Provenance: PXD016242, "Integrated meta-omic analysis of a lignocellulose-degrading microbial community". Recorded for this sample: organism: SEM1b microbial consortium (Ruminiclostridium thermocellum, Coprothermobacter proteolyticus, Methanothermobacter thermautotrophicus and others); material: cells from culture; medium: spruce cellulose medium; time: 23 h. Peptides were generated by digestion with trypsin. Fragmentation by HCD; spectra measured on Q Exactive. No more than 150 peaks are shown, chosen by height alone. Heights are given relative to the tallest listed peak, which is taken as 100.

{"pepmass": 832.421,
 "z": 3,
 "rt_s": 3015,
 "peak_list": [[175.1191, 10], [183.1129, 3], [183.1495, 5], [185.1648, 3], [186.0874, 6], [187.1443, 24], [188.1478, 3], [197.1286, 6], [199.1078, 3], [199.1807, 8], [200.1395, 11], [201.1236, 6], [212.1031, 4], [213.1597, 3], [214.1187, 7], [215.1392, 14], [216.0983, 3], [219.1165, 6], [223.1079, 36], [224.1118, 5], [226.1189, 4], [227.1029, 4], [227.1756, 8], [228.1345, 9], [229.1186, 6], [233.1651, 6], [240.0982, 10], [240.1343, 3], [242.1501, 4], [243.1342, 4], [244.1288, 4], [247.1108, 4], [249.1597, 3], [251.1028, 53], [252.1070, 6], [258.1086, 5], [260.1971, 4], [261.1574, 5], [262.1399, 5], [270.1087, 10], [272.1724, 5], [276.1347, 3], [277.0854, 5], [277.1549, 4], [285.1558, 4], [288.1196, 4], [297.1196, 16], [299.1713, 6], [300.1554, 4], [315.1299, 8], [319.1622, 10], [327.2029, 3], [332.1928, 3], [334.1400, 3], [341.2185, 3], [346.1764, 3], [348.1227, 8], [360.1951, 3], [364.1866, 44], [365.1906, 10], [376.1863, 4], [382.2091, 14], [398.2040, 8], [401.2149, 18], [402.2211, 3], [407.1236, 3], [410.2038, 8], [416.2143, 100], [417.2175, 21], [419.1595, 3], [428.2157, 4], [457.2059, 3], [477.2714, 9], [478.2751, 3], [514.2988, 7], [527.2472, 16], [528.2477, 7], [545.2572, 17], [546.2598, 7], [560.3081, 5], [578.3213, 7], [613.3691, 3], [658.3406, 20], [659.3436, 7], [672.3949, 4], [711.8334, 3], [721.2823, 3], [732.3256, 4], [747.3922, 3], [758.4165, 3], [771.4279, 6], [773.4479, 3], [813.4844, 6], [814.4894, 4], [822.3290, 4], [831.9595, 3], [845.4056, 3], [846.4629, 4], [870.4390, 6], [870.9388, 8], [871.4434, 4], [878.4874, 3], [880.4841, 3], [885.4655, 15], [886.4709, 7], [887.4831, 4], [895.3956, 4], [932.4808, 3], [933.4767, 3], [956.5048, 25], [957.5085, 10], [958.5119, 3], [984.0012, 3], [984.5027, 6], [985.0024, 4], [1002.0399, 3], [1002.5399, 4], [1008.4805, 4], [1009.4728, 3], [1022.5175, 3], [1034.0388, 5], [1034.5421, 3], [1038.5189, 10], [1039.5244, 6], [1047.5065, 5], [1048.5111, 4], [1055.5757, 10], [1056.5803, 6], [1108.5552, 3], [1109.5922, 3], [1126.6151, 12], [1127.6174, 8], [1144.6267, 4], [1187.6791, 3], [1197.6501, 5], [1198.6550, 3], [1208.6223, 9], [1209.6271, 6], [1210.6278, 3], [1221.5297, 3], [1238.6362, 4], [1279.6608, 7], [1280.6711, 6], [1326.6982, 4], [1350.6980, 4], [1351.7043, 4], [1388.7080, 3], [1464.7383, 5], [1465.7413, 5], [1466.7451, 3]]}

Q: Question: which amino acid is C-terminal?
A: Lysine, symbol K.

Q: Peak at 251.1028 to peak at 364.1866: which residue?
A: The match is leucine or isoleucine (L/I): gap 113.0838, residue mass 113.0841.

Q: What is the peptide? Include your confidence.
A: SYLLTGSGTAAM[Oxidation]EAAVANIIEPGDK - 99%

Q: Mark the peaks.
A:
186.0874: int(AN)
187.1443: int(LT-CO)
188.1478: int(LT-CO) iso1
197.1286: int(LT-H2O)
199.1078: int(EP-CO)
199.1807: int(LL-CO)
200.1395: int(NI-CO)
215.1392: int(LT)
223.1079: a2+
224.1118: a2+ iso1
227.1029: int(EP)
227.1756: int(LL)
228.1345: int(NI)
242.1501: int(AAV)
243.1342: int(IE)
244.1288: y2-H2O+
249.1597: int(YL-CO)
251.1028: b2+
252.1070: b2+ iso1
262.1399: y2+
270.1087: int(PGD)
277.0854: int(M[Oxidation]E)
277.1549: int(YL)
285.1558: int(VAN)
299.1713: int(ANI)
319.1622: y3+
341.2185: int(NII)
346.1764: b3-H2O+
348.1227: int(AM[Oxidation]E)
364.1866: b3+
365.1906: b3+ iso1
398.2040: y4-H2O+
416.2143: y4+
417.2175: y4+ iso1
419.1595: int(AAM[Oxidation]E)
477.2714: b4+
478.2751: b4+ iso1
527.2472: y5-H2O+
528.2477: y5-H2O+ iso1
545.2572: y5+
546.2598: y5+ iso1
560.3081: b5-H2O+
578.3213: b5+
658.3406: y6+
659.3436: y6+ iso1
771.4279: y7+
885.4655: y8+
886.4709: y8+ iso1
933.4767: b10-H2O+
956.5048: y9+
957.5085: y9+ iso1
958.5119: y9+ iso2
1022.5175: b11+
1055.5757: y10+
1056.5803: y10+ iso1
1109.5922: y11-NH3+
1126.6151: y11+
1127.6174: y11+ iso1
1197.6501: y12+
1198.6550: y12+ iso1
1326.6982: y13+

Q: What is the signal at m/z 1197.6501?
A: The ion y12+ gives the peak at m/z 1197.6501; it corresponds to the last 12 residues (AAVANIIEPGDK), charge 1+.

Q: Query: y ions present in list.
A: y2, y3, y4, y5, y6, y7, y8, y9, y10, y11, y12 and y13.